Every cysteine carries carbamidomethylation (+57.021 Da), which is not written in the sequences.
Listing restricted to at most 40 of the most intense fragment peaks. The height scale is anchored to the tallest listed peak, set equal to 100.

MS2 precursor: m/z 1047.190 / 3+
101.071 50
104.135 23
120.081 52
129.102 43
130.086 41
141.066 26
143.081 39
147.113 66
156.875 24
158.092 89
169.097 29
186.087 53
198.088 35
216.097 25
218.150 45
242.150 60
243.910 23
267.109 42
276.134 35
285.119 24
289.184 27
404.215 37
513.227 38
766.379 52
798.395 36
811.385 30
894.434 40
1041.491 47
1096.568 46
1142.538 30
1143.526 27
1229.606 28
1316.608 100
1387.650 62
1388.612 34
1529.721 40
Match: NAPAGSEAITALLQSSVAAASSTFQSFQDAAK
Reliability: 90%
Calculated mass: 3138.5469 Da; Share of listed intensity explained: 81%; Bonds covered: 14 of 31; Protein match: Phasin (PHA-granule associated protein) (phaP3, Q0K9Q2); Protein positions: 123-154; Organism: Cupriavidus necator; Measured neutral mass: 3138.548 Da; Residues whose order the peaks leave open: N1-A2, P3-I9, T10-L12, L13-V17, S26-Q28
Assigned peaks:
* 101.071 = Q immonium
* 120.081 = F immonium
* 129.102 = y1-H2O
* 130.086 = y1-NH3
* 143.081 = internal AA
* 147.113 = y1
* 158.092 = a2
* 169.097 = internal AP
* 186.087 = b2
* 198.088 = internal QS-H2O
* 216.097 = internal QS
* 218.150 = y2
* 242.150 = internal LQ
* 276.134 = internal FQ
* 289.184 = y3
* 404.215 = y4
* 513.227 = internal PAGSEA
* 766.379 = y7
* 811.385 = b9
* 894.434 = y8
* 1041.491 = y9
* 1096.568 = b12
* 1142.538 = y10
* 1316.608 = y12
* 1387.650 = y13
* 1529.721 = y15

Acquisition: Species: Cupriavidus necator H16. Sample details: strain: Re2058/pCB113 (derived from H16); material: promoter pull-down eluate from crude protein extract; medium: mineral salts medium with canola oil and urea; treatment: promoter DNA pull-down. Digest: trypsin. MS used: Q Exactive HF. Processing: isotope clusters collapsed and converted to charge 1; other peaks left as measured.